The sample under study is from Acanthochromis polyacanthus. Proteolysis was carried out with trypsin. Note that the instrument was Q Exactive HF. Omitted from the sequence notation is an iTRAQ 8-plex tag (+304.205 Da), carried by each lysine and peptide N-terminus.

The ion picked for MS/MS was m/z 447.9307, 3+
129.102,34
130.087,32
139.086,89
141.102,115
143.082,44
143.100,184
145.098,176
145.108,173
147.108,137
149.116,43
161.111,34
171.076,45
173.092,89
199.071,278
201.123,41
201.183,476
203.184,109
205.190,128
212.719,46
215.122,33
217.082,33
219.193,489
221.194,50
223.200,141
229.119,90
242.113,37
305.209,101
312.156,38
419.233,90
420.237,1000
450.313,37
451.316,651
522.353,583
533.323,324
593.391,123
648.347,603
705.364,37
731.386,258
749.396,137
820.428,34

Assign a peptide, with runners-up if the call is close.
DIDTAAK
Confidence: confident
Alternative assignments: none

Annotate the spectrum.
420.237,b1
451.316,y1
648.347,b3
522.353,y2
533.323,b2
199.071,internal-DT-H2O
731.386,b4-H2O
145.098,internal-TA-CO
749.396,b4
593.391,y3
305.209,intact tag
229.119,internal-ID
173.092,internal-TA
143.082,internal-AA
201.123,internal-ID-CO
820.428,b5
217.082,internal-DT

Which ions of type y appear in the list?
y1, y2 and y3.